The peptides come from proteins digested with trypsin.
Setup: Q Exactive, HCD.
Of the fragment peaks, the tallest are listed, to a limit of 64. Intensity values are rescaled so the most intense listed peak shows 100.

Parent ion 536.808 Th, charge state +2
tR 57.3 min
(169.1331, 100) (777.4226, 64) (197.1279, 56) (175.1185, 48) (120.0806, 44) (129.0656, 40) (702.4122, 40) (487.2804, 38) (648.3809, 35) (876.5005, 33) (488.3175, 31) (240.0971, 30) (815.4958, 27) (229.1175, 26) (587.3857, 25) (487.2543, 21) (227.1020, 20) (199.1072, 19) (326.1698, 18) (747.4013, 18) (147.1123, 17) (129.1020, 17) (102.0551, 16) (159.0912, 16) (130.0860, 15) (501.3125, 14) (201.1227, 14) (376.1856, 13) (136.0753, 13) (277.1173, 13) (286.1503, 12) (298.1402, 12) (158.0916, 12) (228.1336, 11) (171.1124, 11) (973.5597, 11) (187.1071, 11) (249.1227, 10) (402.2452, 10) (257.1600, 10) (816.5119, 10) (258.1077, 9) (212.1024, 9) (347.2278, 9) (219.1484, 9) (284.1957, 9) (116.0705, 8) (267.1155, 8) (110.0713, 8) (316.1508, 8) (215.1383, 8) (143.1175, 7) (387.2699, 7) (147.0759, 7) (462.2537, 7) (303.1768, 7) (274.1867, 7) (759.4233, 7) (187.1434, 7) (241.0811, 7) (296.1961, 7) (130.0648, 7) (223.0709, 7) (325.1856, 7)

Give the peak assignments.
[(175.1185, "y1"), (303.1768, "y2"), (402.2452, "y3"), (501.3125, "y4"), (648.3809, "y5"), (777.4226, "y6"), (487.2804, "y8++"), (197.1279, "b2"), (296.1961, "b3"), (158.0916, "y1-NH3"), (286.1503, "y2-NH3"), (169.1331, "a2"), (201.1227, "int(VE-CO)"), (228.1336, "int(VQ)"), (229.1175, "int(VE)"), (249.1227, "int(EF-CO)"), (277.1173, "int(EF)"), (376.1856, "int(VEF)"), (102.0551, "E immonium"), (120.0806, "F immonium")]

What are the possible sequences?
  VPVEFVVQR (probable, 90%)
Likely also present: VPEWVDTVK (2+, m/z 536.79): y1 147.1123, b3 326.1698, y3 347.2278, y4 462.2537, y6 747.4013